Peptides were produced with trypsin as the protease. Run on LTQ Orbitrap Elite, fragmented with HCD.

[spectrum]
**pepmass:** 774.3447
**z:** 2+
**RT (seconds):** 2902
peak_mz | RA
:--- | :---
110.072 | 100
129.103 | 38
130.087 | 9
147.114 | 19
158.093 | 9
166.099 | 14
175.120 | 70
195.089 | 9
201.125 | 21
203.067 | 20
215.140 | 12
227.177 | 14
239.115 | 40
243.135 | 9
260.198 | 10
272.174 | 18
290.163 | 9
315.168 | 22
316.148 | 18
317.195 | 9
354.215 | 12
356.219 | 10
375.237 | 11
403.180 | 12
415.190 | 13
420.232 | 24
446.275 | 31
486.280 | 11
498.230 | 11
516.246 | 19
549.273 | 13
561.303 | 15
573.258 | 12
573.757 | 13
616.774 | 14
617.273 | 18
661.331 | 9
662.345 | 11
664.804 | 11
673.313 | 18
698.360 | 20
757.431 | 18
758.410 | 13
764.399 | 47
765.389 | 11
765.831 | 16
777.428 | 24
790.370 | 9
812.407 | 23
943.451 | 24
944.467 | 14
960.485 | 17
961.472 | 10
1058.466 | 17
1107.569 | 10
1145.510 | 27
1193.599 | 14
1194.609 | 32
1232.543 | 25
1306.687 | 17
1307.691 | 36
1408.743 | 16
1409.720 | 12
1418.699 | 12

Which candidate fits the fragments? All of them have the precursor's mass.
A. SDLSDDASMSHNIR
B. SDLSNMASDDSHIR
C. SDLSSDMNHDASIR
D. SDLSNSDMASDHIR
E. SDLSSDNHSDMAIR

It is C, SDLSSDMNHDASIR. Matched b and y ions: 9 for A, 10 for B, 16 for C, 10 for D and 11 for E.

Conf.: 99%
Fragment assignments: 175.12 = y1, 375.24 = y3, 446.28 = y4, 561.30 = y5, 698.36 = y6, 812.41 = y7, 943.45 = y8, 1058.47 = y9, 1145.51 = y10, 573.26 = y10 2+, 1232.54 = y11, 616.77 = y11 2+, 673.31 = y12 2+, 203.07 = b2, 316.15 = b3, 403.18 = b4, 158.09 = y1-NH3, 664.80 = y12-NH3 2+, 765.83 = p-NH3 2+, 201.13 = internal-LS, 110.07 = immonium H, 573.76 = y10 2+ isotope, 617.27 = y11 2+ isotope